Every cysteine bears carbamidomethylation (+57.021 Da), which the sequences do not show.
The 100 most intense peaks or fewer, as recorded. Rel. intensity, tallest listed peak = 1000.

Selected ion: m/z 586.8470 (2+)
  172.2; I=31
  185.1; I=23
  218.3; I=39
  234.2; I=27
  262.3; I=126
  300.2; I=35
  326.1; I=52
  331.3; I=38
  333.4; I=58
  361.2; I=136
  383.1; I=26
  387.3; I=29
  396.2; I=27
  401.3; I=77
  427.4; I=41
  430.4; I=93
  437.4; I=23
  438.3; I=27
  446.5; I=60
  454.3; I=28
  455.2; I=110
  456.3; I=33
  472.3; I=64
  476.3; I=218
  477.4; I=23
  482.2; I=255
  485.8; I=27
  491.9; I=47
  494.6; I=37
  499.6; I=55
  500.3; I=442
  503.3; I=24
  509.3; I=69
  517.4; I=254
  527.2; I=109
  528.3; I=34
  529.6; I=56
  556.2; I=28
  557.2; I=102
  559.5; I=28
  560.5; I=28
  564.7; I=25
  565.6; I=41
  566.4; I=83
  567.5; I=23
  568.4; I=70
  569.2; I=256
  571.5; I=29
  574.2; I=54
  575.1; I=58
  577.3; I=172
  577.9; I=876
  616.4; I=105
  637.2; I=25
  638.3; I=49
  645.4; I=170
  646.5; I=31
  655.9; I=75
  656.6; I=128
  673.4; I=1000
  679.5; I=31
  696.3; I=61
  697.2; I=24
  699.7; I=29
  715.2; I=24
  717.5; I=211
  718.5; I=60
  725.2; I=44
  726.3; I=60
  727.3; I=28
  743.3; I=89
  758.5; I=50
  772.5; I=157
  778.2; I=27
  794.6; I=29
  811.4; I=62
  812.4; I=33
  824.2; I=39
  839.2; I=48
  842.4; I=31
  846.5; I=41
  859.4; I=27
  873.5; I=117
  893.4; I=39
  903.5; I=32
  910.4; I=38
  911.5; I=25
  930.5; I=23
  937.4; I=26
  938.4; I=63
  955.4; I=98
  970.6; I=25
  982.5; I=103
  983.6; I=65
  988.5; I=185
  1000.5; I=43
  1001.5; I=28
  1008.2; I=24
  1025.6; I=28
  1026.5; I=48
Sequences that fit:
1. ALDTVGVSVLAK, probability 99%
Modified residues: none; Molecular formula: C52H93N13O17; Theoretical neutral mass: 1171.6812 Da; Bonds covered: 10 of 11; Residues whose order the peaks leave open: A1-L2
Labelled peaks: b2 185.1 | b3 300.2 | y3 331.3 | b4-H2O 383.1 | b4 401.3 | y4 430.4 | a5 472.3 | b5-H2O 482.2 | b5 500.3 | y5 517.4 | b6 557.2 | precursor-H2O²⁺ 577.9 | y6 616.4 | b7-H2O 638.3 | b7 or y7-NH3 656.6 | y7 673.4 | b8 743.3 | y8 772.5 | b9 842.4 | y9 873.5 | b10 955.4 | y10-H2O 970.6 | y10 988.5 | b11 1026.5

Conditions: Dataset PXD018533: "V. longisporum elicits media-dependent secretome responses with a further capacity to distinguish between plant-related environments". The biological material was derived from Verticillium longisporum. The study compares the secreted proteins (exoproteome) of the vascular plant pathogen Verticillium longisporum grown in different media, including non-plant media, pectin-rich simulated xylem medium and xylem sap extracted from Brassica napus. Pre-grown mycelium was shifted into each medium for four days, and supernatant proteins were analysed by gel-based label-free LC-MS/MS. The sample: strain: Vl43; material: culture supernatant (exoproteome); medium: simulated xylem medium; time: 4 days in test medium after 4 days pre-culture. enzyme=trypsin. How were the spectra acquired? On LTQ Orbitrap Velos, using CID. Expect fragment mass errors of up to 0.5 m/z.